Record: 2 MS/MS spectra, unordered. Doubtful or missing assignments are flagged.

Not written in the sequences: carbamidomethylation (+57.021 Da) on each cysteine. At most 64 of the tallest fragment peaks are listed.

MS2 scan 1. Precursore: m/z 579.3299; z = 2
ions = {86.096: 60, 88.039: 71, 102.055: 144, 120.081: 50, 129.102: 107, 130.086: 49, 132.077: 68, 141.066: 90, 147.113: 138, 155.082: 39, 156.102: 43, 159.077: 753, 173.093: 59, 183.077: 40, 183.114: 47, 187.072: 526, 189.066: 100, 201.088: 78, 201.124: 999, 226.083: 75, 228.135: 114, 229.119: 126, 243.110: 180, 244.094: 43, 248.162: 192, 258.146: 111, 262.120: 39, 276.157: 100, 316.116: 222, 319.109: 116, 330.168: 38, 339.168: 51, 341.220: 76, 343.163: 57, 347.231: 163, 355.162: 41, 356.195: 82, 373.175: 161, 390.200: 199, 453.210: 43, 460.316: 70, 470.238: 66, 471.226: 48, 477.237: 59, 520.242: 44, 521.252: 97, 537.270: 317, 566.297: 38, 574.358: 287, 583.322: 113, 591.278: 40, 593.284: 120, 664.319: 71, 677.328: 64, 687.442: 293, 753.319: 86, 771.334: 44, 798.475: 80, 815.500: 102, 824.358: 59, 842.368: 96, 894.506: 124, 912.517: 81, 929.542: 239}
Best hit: NQLLNVDLTK
Est. probability: 90%
Mass error: +0.1 ppm
Residues whose order the peaks leave open: N1-Q2, L4-N5, V6-L8
Marked peaks: 86.096 [immonium L/I], 88.039 [immonium D], 129.102 [y1-H2O], 130.086 [y1-NH3], 147.113 [y1], 226.083 [b2-NH3], 243.110 [b2], 248.162 [y2], 339.168 [b3-NH3], 356.195 [b3], 566.297 [b5-NH3], 583.322 [b5]

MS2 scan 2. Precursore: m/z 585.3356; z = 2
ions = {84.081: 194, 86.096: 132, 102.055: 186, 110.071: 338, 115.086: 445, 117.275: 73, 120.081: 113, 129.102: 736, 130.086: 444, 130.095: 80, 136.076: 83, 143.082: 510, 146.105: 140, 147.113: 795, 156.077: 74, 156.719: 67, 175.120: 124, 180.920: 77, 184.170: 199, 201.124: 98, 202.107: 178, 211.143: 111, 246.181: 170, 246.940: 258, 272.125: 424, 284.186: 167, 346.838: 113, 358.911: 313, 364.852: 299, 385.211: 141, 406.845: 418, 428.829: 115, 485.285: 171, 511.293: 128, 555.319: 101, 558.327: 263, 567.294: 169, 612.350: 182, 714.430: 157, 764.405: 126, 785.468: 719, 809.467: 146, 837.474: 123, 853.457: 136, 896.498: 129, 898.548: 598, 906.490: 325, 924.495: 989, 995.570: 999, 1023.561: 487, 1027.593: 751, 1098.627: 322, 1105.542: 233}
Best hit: AAEGRAPKIEK
Est. probability: 65%
Marked peaks: 84.081 [immonium K-NH3], 86.096 [immonium L/I], 102.055 [immonium E], 115.086 [a2], 129.102 [y1-H2O], 130.086 [y1-NH3], 143.082 [b2], 147.113 [y1], 272.125 [b3], 764.405 [b8-NH3], 898.548 [y8], 995.570 [a10], 1023.561 [b10], 1027.593 [y9], 1098.627 [y10]

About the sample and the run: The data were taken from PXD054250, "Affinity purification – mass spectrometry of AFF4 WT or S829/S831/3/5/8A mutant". Source species: Homo sapiens. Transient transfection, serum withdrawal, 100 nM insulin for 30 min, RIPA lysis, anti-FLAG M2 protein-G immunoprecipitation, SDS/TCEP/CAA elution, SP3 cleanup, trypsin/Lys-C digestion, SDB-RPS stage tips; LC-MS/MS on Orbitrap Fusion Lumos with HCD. Recorded for this sample: strain: HEK293T; material: cells; treatment: insulin; dose: 100 nM; time: 30 min; extract: anti-FLAG immunoprecipitation. Digestion was done with trypsin. The peptides were measured on Orbitrap Fusion Lumos. Peaks come from MaxQuant's processed lists, in which most multiply charged fragments are given as 1+.